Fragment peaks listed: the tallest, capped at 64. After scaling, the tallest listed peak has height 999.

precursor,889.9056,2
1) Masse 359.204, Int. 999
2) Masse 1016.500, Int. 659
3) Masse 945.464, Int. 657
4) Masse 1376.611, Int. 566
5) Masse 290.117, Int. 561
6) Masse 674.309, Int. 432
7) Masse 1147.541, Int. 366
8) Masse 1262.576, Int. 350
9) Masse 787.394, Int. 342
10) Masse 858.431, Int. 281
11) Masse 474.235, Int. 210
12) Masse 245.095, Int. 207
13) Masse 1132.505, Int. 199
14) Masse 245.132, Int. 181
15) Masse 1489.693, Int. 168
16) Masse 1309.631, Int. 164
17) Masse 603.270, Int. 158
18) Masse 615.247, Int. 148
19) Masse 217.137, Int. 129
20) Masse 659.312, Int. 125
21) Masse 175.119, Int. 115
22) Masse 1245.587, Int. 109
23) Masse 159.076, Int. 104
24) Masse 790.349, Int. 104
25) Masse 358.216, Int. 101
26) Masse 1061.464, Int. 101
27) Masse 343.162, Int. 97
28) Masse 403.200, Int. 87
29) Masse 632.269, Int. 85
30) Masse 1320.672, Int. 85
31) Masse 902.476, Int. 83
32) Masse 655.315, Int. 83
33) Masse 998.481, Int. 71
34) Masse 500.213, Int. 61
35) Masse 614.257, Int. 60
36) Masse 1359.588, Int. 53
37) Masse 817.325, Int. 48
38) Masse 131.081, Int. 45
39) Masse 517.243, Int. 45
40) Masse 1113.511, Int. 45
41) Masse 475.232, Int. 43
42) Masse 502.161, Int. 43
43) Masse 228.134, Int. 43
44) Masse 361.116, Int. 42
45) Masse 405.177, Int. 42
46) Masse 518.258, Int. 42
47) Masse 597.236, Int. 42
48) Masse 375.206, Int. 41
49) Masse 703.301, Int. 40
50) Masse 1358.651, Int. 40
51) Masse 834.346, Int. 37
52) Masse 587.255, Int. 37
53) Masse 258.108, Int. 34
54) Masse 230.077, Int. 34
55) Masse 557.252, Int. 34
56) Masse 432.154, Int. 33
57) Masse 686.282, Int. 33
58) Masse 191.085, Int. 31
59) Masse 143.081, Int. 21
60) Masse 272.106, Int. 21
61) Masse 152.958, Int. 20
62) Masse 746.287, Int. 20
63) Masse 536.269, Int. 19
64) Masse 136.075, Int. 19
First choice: SAMLNDMASALAEDPSR
Assignment confidence: high
Elemental formula: C71H119N21O28S2
Calculated mass: 1777.7975 Da
Precursor error: -0.5 ppm
Intensity explained: 79%
Bond coverage: 14 of 16
From protein: 6-phosphogluconate dehydrogenase, decarboxylating (Pden_2393, A1B4N7)
Protein positions: 365-381
Neutral mass: 1777.797 Da
Stretches of unproven order: S1-A2, P15-S16
Labelled peaks: a2 (131.081), b2 (159.076), y1 (175.119), internal ML-CO (217.137), internal LN (228.134), internal ND (230.077), internal ML (245.132), b3-H2O (272.106), b3 (290.117), internal LND (343.162), y3 (359.204), internal NDM (361.116), a4 (375.206), b4 (403.200), internal NDMA (432.154), y4 (474.235), b5-NH3 (500.213), b5 (517.243), y5 (603.270), b6-H2O (614.257), b6-NH3 (615.247), b6 (632.269), y6 (674.309), b7-NH3 (746.287), y7 (787.394), b8-NH3 (817.325), b8 (834.346), y8 (858.431), y9 (945.464), y10-H2O (998.481), y10 (1016.500), y11 (1147.541), y12 (1262.576), y13-NH3 (1359.588), y13 (1376.611), y14 (1489.693)

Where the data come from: Sample from Paracoccus denitrificans SD1. Sample details: material: cells. Digestion protease: trypsin. Instrument = Orbitrap Exploris 480; fragmentation = HCD.